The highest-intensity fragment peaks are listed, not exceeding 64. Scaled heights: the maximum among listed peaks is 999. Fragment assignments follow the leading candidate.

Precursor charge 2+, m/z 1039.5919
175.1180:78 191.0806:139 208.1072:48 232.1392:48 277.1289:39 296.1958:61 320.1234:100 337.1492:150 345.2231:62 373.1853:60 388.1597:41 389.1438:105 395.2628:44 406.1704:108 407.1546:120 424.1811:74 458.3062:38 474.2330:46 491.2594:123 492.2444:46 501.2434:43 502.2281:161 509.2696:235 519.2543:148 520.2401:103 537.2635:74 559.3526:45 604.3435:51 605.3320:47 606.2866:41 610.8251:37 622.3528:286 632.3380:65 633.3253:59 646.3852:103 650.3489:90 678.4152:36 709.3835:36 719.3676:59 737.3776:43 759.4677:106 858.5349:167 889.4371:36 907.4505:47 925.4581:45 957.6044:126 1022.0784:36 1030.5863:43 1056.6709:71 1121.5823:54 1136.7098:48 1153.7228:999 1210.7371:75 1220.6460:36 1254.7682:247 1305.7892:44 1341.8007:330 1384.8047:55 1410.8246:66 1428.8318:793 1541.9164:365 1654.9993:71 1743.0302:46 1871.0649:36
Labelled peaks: none made
Peptide call: no reliable match

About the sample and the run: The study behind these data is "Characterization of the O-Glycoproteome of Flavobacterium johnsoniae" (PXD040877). The origin of the sample is Flavobacterium johnsoniae UW101. Recorded for this sample: strain: UW101; material: soluble fraction; extract: SDS-PAGE gel bands, trypsin digest. Proteolysis was carried out with trypsin. Mass spectrometer used: Orbitrap Fusion Lumos.